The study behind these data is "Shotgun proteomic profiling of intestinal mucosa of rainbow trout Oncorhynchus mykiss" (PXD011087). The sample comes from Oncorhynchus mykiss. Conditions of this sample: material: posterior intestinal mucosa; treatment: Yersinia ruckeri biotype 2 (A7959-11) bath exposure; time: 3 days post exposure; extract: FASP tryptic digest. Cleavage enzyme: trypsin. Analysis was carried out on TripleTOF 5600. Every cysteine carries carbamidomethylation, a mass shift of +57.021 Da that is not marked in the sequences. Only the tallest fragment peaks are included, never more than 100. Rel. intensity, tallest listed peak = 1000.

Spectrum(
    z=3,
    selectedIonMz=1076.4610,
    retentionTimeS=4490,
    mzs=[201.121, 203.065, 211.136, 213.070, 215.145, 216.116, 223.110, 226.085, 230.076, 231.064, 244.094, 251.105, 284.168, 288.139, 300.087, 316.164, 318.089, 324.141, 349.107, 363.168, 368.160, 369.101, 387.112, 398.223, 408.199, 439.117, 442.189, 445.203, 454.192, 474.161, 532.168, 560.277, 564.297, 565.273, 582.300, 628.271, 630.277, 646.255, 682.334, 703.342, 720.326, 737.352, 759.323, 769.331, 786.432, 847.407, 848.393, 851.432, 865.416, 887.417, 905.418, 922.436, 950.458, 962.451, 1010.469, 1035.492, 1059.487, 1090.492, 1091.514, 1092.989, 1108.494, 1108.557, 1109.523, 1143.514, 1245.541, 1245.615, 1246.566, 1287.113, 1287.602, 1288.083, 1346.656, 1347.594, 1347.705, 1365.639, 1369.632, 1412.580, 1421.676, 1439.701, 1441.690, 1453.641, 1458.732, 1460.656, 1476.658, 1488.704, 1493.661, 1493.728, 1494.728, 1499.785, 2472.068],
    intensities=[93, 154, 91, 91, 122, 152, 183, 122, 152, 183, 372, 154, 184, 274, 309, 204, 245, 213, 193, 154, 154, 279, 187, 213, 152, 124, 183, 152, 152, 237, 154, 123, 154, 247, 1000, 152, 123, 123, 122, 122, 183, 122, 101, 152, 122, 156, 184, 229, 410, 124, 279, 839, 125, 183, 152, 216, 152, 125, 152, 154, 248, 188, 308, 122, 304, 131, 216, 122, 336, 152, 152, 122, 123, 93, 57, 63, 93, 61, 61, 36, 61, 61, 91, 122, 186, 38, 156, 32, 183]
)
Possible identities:
1. DDSSSYTWTDGWSVFFTHWGPGEPSNHK | 90%
Modified residues: none | Theoretical neutral mass: 3226.3693 Da | Mass error: -2.5 ppm | Intensity explained: 34% | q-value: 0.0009
Fragment annotation: 203.065 is a2; 231.064 is b2; 284.168 is y2; 300.087 is b3-H2O; 318.089 is b3; 387.112 is b4-H2O; 564.297 is y5-H2O; 565.273 is y5-NH3; 582.300 is y5; 847.407 is y8-H2O; 848.393 is y8-NH3; 865.416 is y8; 905.418 is y9-NH3; 922.436 is y9; 1035.492 is y18 2+; 1090.492 is y10-H2O; 1092.989 is y19 2+; 1143.514 is y20 2+; 1476.658 is y13-NH3; 2472.068 is y21